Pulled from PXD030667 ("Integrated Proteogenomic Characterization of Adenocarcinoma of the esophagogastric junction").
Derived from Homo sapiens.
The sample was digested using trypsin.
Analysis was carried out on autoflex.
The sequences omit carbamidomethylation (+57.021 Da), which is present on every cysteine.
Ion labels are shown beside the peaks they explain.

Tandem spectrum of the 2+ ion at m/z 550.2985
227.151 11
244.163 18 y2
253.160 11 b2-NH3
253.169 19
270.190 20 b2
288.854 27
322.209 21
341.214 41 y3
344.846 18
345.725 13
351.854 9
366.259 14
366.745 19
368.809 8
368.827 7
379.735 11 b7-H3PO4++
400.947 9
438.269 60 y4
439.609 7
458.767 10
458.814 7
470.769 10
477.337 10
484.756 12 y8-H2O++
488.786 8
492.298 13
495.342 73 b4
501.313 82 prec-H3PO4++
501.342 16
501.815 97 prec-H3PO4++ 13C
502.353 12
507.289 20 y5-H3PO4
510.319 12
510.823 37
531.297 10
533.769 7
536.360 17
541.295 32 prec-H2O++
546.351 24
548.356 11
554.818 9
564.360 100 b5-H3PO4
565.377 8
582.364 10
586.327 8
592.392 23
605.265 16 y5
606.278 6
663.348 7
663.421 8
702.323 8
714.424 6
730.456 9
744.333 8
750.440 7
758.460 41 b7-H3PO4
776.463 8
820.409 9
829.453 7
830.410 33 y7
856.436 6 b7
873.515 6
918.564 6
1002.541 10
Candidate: LRPKS[Phospho]PPPK
Assignment confidence: 0.99
Elemental formula: C47H83N14O14P
Theoretical neutral mass: 1098.5951 Da
Precursor error: -11.5 ppm
Share of listed intensity explained: 55%
Backbone bonds with an ion: 5 of 8
From protein: N(6)-adenosine-methyltransferase non-catalytic subunit METTL14 (METTL14, Q9HCE5)
Protein's organism: Homo sapiens
Precursor neutral mass: 1098.582 Da
Order taken from the database: L1-R2, P3-K4, P8-K9